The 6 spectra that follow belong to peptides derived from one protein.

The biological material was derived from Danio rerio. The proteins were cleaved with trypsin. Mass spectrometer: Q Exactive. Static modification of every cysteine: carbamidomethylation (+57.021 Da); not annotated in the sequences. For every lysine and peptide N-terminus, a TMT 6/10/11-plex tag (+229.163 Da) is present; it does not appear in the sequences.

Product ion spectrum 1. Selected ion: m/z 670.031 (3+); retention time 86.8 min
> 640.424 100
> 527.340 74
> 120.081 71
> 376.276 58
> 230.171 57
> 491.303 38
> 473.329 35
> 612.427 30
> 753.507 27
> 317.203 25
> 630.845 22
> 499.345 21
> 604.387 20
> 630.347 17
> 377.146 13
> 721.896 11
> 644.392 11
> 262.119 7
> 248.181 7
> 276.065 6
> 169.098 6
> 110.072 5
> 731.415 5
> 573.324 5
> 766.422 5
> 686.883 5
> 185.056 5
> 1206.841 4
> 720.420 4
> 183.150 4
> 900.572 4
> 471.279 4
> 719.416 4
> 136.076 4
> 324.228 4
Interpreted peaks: 120.08 (imm(F)), 230.17 (whole tag), 262.12 (FN internal), 276.07 (DC internal), 317.20 (b1), 324.23 (PLI internal), 376.28 (y1), 377.15 (FND internal), 491.30 (y2), 499.35 (a3), 527.34 (b3), 604.39 (y3), 612.43 (a4), 640.42 (b4), 719.42 (y4), 753.51 (b5), 900.57 (b6)
Best candidate: SPLIIFNDCDLDK [99%]

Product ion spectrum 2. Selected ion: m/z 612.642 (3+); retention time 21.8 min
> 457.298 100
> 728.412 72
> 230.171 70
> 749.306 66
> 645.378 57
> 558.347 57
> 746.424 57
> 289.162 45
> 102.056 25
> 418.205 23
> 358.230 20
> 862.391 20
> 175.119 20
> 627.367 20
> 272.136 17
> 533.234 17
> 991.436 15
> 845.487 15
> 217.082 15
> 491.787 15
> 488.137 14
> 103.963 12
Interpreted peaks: 102.06 (imm(E)), 175.12 (y1), 217.08 (SE internal), 230.17 (whole tag), 272.14 (y2-17), 289.16 (y2), 358.23 (b2), 418.21 (y3), 457.30 (b3), 533.23 (y4), 558.35 (b4), 627.37 (b5-18), 645.38 (b5), 728.41 (b6-18), 746.42 (b6), 749.31 (y6), 845.49 (b7), 862.39 (y7), 991.44 (y8)
Best candidate: AGVTSTVELSEDENR [99%]

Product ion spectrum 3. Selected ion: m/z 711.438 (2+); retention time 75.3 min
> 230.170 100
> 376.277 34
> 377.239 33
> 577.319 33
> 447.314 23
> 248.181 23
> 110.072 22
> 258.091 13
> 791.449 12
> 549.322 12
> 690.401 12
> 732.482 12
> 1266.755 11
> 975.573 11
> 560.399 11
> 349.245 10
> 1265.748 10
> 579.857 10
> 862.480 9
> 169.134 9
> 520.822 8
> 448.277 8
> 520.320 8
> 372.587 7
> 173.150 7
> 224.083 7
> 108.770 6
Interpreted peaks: 230.17 (whole tag), 349.25 (a1), 376.28 (y1), 377.24 (b1), 447.31 (y2), 448.28 (b2), 549.32 (a3), 560.40 (y3), 577.32 (b3), 690.40 (b4), 732.48 (y5), 791.45 (b5), 862.48 (b6), 975.57 (b7)
Best candidate: FAELTALAK [99%]

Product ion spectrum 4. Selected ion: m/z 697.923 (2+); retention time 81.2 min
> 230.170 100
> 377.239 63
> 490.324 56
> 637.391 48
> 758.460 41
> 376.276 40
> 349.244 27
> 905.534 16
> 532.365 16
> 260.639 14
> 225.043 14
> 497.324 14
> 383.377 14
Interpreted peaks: 230.17 (whole tag), 349.24 (a1), 376.28 (y1), 377.24 (b1), 490.32 (b2), 532.37 (y3), 637.39 (b3), 758.46 (y5), 905.53 (y6)
Best candidate: FLFPEGVK [99%]

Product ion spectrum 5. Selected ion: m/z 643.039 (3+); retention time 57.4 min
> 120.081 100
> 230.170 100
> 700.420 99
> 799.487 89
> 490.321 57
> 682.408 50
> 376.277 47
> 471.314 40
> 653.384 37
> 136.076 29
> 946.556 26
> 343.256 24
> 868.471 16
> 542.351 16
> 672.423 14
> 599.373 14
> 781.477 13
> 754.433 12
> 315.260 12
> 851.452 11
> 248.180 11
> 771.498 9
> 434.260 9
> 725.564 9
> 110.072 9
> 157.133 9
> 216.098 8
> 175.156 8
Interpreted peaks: 120.08 (imm(F)), 136.08 (imm(Y)), 216.10 (NT internal), 230.17 (whole tag), 315.26 (a1), 343.26 (b1), 376.28 (y1), 471.31 (b2), 490.32 (y2), 542.35 (b3), 599.37 (b4), 653.38 (y3), 672.42 (a5), 682.41 (b5-18), 700.42 (b5), 754.43 (y4), 771.50 (a6), 781.48 (b6-18), 799.49 (b6), 851.45 (y5-17), 868.47 (y5), 946.56 (b7)
Best candidate: LQAGTVFINTYNK [99%]

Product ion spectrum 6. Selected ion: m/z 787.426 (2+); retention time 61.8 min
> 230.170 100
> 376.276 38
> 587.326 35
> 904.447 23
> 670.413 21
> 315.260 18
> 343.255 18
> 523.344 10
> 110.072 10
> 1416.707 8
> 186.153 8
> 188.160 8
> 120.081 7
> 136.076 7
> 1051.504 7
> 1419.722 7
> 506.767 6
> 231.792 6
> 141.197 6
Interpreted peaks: 120.08 (imm(F)), 230.17 (whole tag), 315.26 (a1), 343.26 (b1), 376.28 (y1), 523.34 (y2), 587.33 (b3), 670.41 (y3), 904.45 (b6)
Best candidate: IEDTTDFFK [99%]

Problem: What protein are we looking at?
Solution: 10-formyltetrahydrofolate dehydrogenase (aldh1l1, E3NZ06).

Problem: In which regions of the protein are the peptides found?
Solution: FLFPEGVK (167-174), AGVTSTVELSEDENR (309-323), IEDTTDFFK (342-350), FAELTALAK (610-618), SPLIIFNDCDLDK (679-691), LQAGTVFINTYNK (854-866).

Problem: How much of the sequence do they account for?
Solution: Residues covered: 67; residues in the protein: 903; coverage: 7%.